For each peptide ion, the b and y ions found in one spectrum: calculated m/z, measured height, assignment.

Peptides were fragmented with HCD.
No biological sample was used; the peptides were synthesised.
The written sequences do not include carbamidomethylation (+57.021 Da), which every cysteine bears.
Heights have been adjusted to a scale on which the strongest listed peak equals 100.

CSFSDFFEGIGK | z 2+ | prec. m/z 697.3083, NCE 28
Mz 147.1128 Int 31 "y1"
Mz 204.1343 Int 49 "y2"
Mz 248.0699 Int 53 "b2"
Mz 374.2398 Int 31 "y4"
Mz 395.1384 Int 27 "b3"
Mz 503.2824 Int 20 "y5"
Mz 650.3508 Int 22 "y6"
Mz 797.4192 Int 36 "y7"
Mz 912.4462 Int 50 "y8"
Mz 999.4782 Int 100 "y9"
Mz 1146.5466 Int 88 "y10"

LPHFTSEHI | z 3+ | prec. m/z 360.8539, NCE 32
Mz 132.1019 Int 10 "y1"
Mz 269.1608 Int 100 "y2"
Mz 348.2030 Int 9 "b3"
Mz 398.2034 Int 13 "y3"
Mz 435.7089 Int 50 "y7^2"
Mz 485.2354 Int 23 "y4"
Mz 495.2714 Int 4 "b4"
Mz 586.2831 Int 32 "y5"
Mz 733.3515 Int 56 "y6"
Mz 870.4105 Int 10 "y7"

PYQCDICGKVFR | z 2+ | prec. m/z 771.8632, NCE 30
Mz 175.1190 Int 16 "y1"
Mz 261.1234 Int 48 "b2"
Mz 322.1874 Int 17 "y2"
Mz 383.7051 Int 2 "y6^2"
Mz 389.1819 Int 34 "b3"
Mz 421.2558 Int 23 "y3"
Mz 440.2471 Int 3 "y7^2"
Mz 497.7606 Int 1 "y8^2"
Mz 549.2126 Int 6 "b4"
Mz 549.3508 Int 7 "y4"
Mz 577.7759 Int 8 "y9^2"
Mz 606.3722 Int 29 "y5"
Mz 641.8052 Int 36 "y10^2"
Mz 664.2396 Int 22 "b5"
Mz 723.3369 Int 55 "y11^2"
Mz 766.4028 Int 56 "y6"
Mz 777.3236 Int 5 "b6"
Mz 879.4869 Int 44 "y7"
Mz 937.3542 Int 3 "b7"
Mz 994.5139 Int 49 "y8"
Mz 1154.5446 Int 100 "y9"
Mz 1282.6031 Int 66 "y10"
Mz 1368.6075 Int 2 "b11"
Mz 1445.6664 Int 18 "y11"

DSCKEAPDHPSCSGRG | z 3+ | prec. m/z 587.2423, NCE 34
Mz 203.0663 Int 2 "b2"
Mz 360.6583 Int 64 "y7^2"
Mz 363.0969 Int 5 "b3"
Mz 376.1939 Int 3 "y4"
Mz 429.1878 Int 21 "y8^2"
Mz 520.7087 Int 15 "b9^2"
Mz 535.2276 Int 24 "y10^2"
Mz 536.2245 Int 14 "y5"
Mz 570.7462 Int 27 "y11^2"
Mz 620.2344 Int 9 "b5"
Mz 623.2566 Int 26 "y6"
Mz 635.2675 Int 31 "y12^2"
Mz 691.2715 Int 13 "b6"
Mz 699.3149 Int 27 "y13^2"
Mz 720.3093 Int 100 "y7"
Mz 779.3303 Int 6 "y14^2"
Mz 857.3683 Int 8 "y8"
Mz 903.3513 Int 19 "b8"
Mz 1040.4102 Int 11 "b9"
Mz 1069.4480 Int 4 "y10"

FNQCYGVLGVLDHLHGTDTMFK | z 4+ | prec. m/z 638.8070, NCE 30
Mz 147.1128 Int 9 "y1"
Mz 262.1186 Int 2 "b2"
Mz 294.1812 Int 12 "y2"
Mz 390.1772 Int 2 "b3"
Mz 505.2538 Int 2 "y13^3"
Mz 524.2609 Int 5 "y14^3"
Mz 526.2694 Int 11 "y4"
Mz 550.2078 Int 6 "b4"
Mz 561.9556 Int 13 "y15^3"
Mz 593.7873 Int 10 "y10^2"
Mz 651.3008 Int 14 "y11^2"
Mz 676.3195 Int 1 "b18^3"
Mz 707.8428 Int 28 "y12^2"
Mz 742.3440 Int 2 "y6"
Mz 757.3770 Int 15 "y13^2"
Mz 770.2927 Int 14 "b6"
Mz 785.8878 Int 100 "y14^2"
Mz 799.3655 Int 15 "y7"
Mz 842.4298 Int 40 "y15^2"
Mz 869.3610 Int 13 "b7"
Mz 891.9640 Int 4 "y16^2"
Mz 920.4747 Int 8 "y17^2"
Mz 936.4244 Int 15 "y8"
Mz 1002.0064 Int 2 "y18^2"
Mz 1049.5084 Int 6 "y9"
Mz 1186.5674 Int 2 "y10"

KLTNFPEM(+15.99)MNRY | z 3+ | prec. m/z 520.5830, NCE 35
Mz 182.0812 Int 100 "y1"
Mz 242.1863 Int 15 "b2"
Mz 338.1823 Int 13 "y2"
Mz 343.2340 Int 9 "b3"
Mz 415.7240 Int 5 "b7^2"
Mz 452.2252 Int 43 "y3"
Mz 457.2769 Int 30 "b4"
Mz 478.7019 Int 50 "y7^2"
Mz 583.2657 Int 99 "y4"
Mz 604.3453 Int 82 "b5"
Mz 730.3011 Int 56 "y5"
Mz 830.4407 Int 29 "b7"
Mz 859.3437 Int 22 "y6"
Mz 956.3964 Int 17 "y7"

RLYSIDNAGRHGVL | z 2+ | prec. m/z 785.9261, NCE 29
Mz 425.2507 Int 25 "y4"
Mz 573.8044 Int 29 "b10^2"
Mz 633.3719 Int 9 "b5"
Mz 642.3338 Int 14 "b11^2"
Mz 720.3787 Int 21 "b13^2"
Mz 748.3988 Int 100 "b6"
Mz 823.4533 Int 87 "y8"
Mz 938.4802 Int 8 "y9"
Mz 1138.5963 Int 8 "y11"
Mz 1414.7438 Int 14 "y13"

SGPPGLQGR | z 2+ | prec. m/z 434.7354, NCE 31
Mz 145.0608 Int 3 "b2"
Mz 175.1190 Int 2 "y1"
Mz 232.1404 Int 2 "y2"
Mz 242.1135 Int 5 "b3"
Mz 314.1823 Int 30 "y6^2"
Mz 339.1663 Int 1 "b4"
Mz 360.1990 Int 3 "y3"
Mz 362.7086 Int 100 "y7^2"
Mz 391.2194 Int 2 "y8^2"
Mz 473.2831 Int 2 "y4"
Mz 530.3045 Int 15 "y5"
Mz 627.3573 Int 86 "y6"
Mz 724.4100 Int 7 "y7"

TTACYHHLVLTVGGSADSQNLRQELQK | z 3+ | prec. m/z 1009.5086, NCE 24
Mz 147.1128 Int 35 "y1"
Mz 622.3413 Int 88 "y10^2"
Mz 734.2927 Int 31 "b6"
Mz 815.9108 Int 34 "y15^2"
Mz 871.3516 Int 24 "b7"
Mz 892.4252 Int 36 "b17^2"
Mz 915.9689 Int 29 "y17^2"
Mz 972.5109 Int 41 "y18^2"
Mz 984.4356 Int 29 "b8"
Mz 1022.0451 Int 34 "y19^2"
Mz 1078.5872 Int 55 "y20^2"
Mz 1147.1166 Int 100 "y21^2"
Mz 1215.6460 Int 43 "y22^2"
Mz 1320.1351 Int 29 "b24^2"
Mz 1376.6772 Int 39 "b25^2"
Mz 1377.1930 Int 41 "y24^2"
Mz 1440.7065 Int 67 "b26^2"
Mz 1630.8143 Int 31 "y15"
Mz 1668.8163 Int 23 "b16"

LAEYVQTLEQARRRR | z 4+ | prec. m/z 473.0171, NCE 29
Mz 175.1190 Int 9 "y1"
Mz 185.1284 Int 17 "b2"
Mz 314.1711 Int 3 "b3"
Mz 362.2197 Int 1 "y8^3"
Mz 395.9023 Int 2 "y9^3"
Mz 421.7626 Int 2 "y6^2"
Mz 438.5885 Int 7 "y10^3"
Mz 471.6113 Int 14 "y11^3"
Mz 486.2839 Int 1 "y7^2"
Mz 525.9657 Int 34 "y12^3"
Mz 542.8259 Int 3 "y8^2"
Mz 568.9799 Int 100 "y13^3"
Mz 572.3164 Int 1 "b14^3"
Mz 592.6589 Int 96 "y14^3"
Mz 657.3791 Int 13 "y10^2"
Mz 706.9133 Int 8 "y11^2"
Mz 788.4449 Int 5 "y12^2"

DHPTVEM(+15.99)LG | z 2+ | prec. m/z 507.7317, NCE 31
Mz 189.1234 Int 41 "y2"
Mz 253.0931 Int 49 "b2"
Mz 336.1588 Int 6 "y3"
Mz 340.1559 Int 11 "b6^2"
Mz 350.1459 Int 2 "b3"
Mz 413.6736 Int 24 "b7^2"
Mz 451.1936 Int 13 "b4"
Mz 550.2620 Int 34 "b5"
Mz 679.3046 Int 82 "b6"
Mz 826.3400 Int 100 "b7"

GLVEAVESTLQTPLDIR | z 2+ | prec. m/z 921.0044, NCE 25
Mz 171.1128 Int 6 "b2"
Mz 175.1190 Int 15 "y1"
Mz 270.1812 Int 15 "b3"
Mz 288.2030 Int 33 "y2"
Mz 399.2238 Int 14 "b4"
Mz 403.2299 Int 12 "y3"
Mz 470.2609 Int 43 "b5"
Mz 516.3140 Int 2 "y4"
Mz 569.3293 Int 40 "b6"
Mz 572.3220 Int 1 "y10^2"
Mz 613.3668 Int 100 "y5"
Mz 636.8433 Int 1 "y11^2"
Mz 686.3776 Int 1 "y12^2"
Mz 698.3719 Int 28 "b7"
Mz 714.4145 Int 77 "y6"
Mz 721.8961 Int 1 "y13^2"
Mz 785.4039 Int 13 "b8"
Mz 786.4174 Int 6 "y14^2"
Mz 835.9516 Int 1 "y15^2"
Mz 842.4730 Int 55 "y7"
Mz 886.4517 Int 8 "b9"
Mz 955.5571 Int 37 "y8"
Mz 999.5357 Int 8 "b10"
Mz 1056.6047 Int 26 "y9"
Mz 1127.5942 Int 8 "b11"
Mz 1143.6368 Int 49 "y10"
Mz 1228.6420 Int 15 "b12"
Mz 1272.6794 Int 55 "y11"
Mz 1325.6947 Int 1 "b13"
Mz 1371.7478 Int 23 "y12"
Mz 1438.7788 Int 1 "b14"
Mz 1442.7849 Int 11 "y13"
Mz 1553.8058 Int 2 "b15"
Mz 1571.8275 Int 5 "y14"
Mz 1666.8898 Int 1 "b16"
Mz 1670.8960 Int 1 "y15"

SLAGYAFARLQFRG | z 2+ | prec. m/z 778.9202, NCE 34
Mz 201.1234 Int 100 "b2"
Mz 232.1404 Int 8 "y2"
Mz 272.1605 Int 25 "b3"
Mz 329.1819 Int 37 "b4"
Mz 379.2088 Int 13 "y3"
Mz 424.2485 Int 9 "y7^2"
Mz 492.2453 Int 12 "b5"
Mz 497.7827 Int 8 "y8^2"
Mz 507.2674 Int 10 "y4"
Mz 563.2824 Int 9 "b6"
Mz 614.8329 Int 12 "y10^2"
Mz 620.3515 Int 30 "y5"
Mz 643.3436 Int 11 "y11^2"
Mz 678.8622 Int 26 "y12^2"
Mz 735.4042 Int 10 "y13^2"
Mz 741.4042 Int 37 "b13^2"
Mz 937.4890 Int 12 "b9"
Mz 1178.6317 Int 13 "b11"

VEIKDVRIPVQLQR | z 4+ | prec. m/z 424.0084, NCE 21
Mz 175.1190 Int 6 "y1"
Mz 208.6344 Int 6 "y3^2"
Mz 229.1183 Int 12 "b2"
Mz 272.6637 Int 4 "y4^2"
Mz 293.1658 Int 1 "b5^2"
Mz 303.1775 Int 33 "y2"
Mz 318.5308 Int 3 "b8^3"
Mz 350.8817 Int 54 "b9^3"
Mz 383.9045 Int 5 "b10^3"
Mz 416.2616 Int 83 "y3"
Mz 420.7505 Int 3 "b7^2"
Mz 426.5907 Int 7 "b11^3"
Mz 451.2771 Int 1 "y11^3"
Mz 470.2973 Int 1 "b4"
Mz 477.2926 Int 35 "b8^2"
Mz 488.9718 Int 10 "y12^3"
Mz 525.8190 Int 26 "b9^2"
Mz 531.9860 Int 9 "y13^3"
Mz 544.3202 Int 36 "y4"
Mz 554.8511 Int 2 "y9^2"
Mz 575.3531 Int 100 "b10^2"
Mz 585.3243 Int 9 "b5"
Mz 612.3646 Int 4 "y10^2"
Mz 639.3824 Int 28 "b11^2"
Mz 695.9245 Int 2 "b12^2"